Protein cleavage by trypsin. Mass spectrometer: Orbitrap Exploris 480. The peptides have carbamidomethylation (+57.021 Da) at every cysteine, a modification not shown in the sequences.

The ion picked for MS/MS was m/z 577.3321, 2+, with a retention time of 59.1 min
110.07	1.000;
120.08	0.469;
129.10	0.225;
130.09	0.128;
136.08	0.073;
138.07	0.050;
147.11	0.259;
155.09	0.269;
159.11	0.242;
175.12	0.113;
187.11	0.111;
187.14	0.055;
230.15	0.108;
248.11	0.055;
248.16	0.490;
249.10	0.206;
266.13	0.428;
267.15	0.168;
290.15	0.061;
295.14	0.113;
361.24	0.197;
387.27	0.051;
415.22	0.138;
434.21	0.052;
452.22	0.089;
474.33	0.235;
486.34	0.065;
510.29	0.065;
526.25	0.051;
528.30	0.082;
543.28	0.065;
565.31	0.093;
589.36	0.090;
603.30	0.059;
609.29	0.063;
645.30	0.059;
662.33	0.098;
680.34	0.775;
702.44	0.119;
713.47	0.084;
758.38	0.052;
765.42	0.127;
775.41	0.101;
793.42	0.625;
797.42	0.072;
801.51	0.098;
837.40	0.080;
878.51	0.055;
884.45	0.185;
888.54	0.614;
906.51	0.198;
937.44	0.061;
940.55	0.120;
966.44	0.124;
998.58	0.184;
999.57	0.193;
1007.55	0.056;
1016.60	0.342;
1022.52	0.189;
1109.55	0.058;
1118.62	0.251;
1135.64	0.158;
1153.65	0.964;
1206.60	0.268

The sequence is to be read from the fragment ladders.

The neutral mass calculated from the precursor m/z 577.3321 and charge 2+ is 1152.650 Da.

For the y series, read from the C-terminus and start from water plus a proton (19.018):
y1 147.11: +128.09 = K
y2 248.16: +101.05 = T
y3 361.24: +113.08 = L/I
y4 474.33: +113.09 = L/I
y5 589.36: +115.03 = D
y6 702.44: +113.08 = L/I
y7 801.51: +99.07 = V
y8 888.54: +87.03 = S
y9 1016.60: +128.06 = Q
End of the y ladder to MH+: 137.06 = H

The b series goes from the N-terminus, and its starting value is a proton (1.007):
b2 266.13: +265.12 = a gap (could be H + Q, in either order)
b? 452.22: +186.09 = a gap (could be W, or S + V, in either order)
b? 565.31: +113.09 = L/I
b? 680.34: +115.03 = D
b? 793.42: +113.08 = L/I
b? 906.51: +113.09 = L/I
b? 1007.55: +101.04 = T
Whole peptide (MH+, less water) minus the last b ion: 128.10 = K

The matching sequence is HQSVLDILTK, which has a calculated mass of 1152.650 Da. The ladders do not distinguish L from I.

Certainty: very strong
Peak identities: 110.07 [immonium H] | 129.10 [y1-18] | 130.09 [y1-17] | 147.11 [y1] | 159.11 [internal-SV-28] | 187.11 [internal-SV] | 230.15 [y2-18] | 248.11 [b2-18] | 248.16 [y2] | 249.10 [b2-17] | 266.13 [b2] | 361.24 [y3] | 415.22 [internal-SVLD] | 434.21 [b4-18] | 452.22 [b4] | 474.33 [y4] | 565.31 [b5] | 589.36 [y5] | 662.33 [b6-18] | 680.34 [b6] | 702.44 [y6] | 765.42 [a7] | 775.41 [b7-18] | 793.42 [b7] | 801.51 [y7] | 878.51 [a8] | 888.54 [y8] | 906.51 [b8] | 998.58 [y9-18] | 999.57 [y9-17] | 1007.55 [b9] | 1016.60 [y9] | 1153.65 [precursor]